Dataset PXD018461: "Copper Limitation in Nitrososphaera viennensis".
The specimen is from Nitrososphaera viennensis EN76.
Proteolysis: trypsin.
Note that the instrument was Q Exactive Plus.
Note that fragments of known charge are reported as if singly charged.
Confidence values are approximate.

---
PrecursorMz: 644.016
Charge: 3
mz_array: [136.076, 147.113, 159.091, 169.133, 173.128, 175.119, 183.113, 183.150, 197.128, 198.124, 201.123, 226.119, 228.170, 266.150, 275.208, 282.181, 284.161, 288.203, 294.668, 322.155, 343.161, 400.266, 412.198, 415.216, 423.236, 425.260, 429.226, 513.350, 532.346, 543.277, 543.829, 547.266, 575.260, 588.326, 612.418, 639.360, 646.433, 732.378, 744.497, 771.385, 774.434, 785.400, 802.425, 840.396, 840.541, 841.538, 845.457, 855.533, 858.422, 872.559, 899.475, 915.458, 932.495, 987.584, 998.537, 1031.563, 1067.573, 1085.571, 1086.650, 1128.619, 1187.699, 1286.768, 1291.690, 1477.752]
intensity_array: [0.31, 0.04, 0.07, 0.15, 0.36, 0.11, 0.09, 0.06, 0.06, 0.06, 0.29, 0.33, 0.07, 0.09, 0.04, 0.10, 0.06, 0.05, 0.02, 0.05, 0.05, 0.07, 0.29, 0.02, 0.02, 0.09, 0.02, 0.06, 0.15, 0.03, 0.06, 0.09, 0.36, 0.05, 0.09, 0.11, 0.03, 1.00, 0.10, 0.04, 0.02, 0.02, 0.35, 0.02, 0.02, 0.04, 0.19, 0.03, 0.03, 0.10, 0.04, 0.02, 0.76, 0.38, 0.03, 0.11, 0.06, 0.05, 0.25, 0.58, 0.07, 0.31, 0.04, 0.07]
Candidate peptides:
#1 KVPQWYPVSISGYHIR - almost certain
Chemical formula: C92H136N24O22 | Calculated mass: 1929.0261 Da | Share of listed intensity explained: 74% | Cleavages seen: 12 of 15 | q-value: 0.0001 | Protein's organism: Nitrososphaera viennensis
Assignments: y1+ = 175.12 | y2+ = 288.20 | y3+ = 425.26 | y4+ = 588.33 | y4++ = 294.67 | y6+ = 732.38 | y7+ = 845.46 | y7++ = 423.24 | y8+ = 932.50 | y9+ = 1031.56 | y10+ = 1128.62 | y11+ = 1291.69 | y12+ = 1477.75 | b2+ = 228.17 | b5+ = 639.36 | b6+ = 802.43 | b7+ = 899.48 | b8+ = 998.54 | b9+ = 1085.57 | y8-NH3+ = 915.46 | b6-NH3+ = 785.40 | b9-H2O+ = 1067.57 | a6+ = 774.43 | int. VP-CO = 169.13 | int. SI-CO = 173.13 | int. SI-H2O = 183.11 | int. VP = 197.13 | int. PQ-CO = 198.12 | int. SI = 201.12 | int. PQ = 226.12 | int. PVS-H2O = 266.15 | int. PVS = 284.16 | int. PQW = 412.20 | int. PQWY = 575.26 | int. PQWYPV = 771.39 | imm. Y = 136.08 | imm. W = 159.09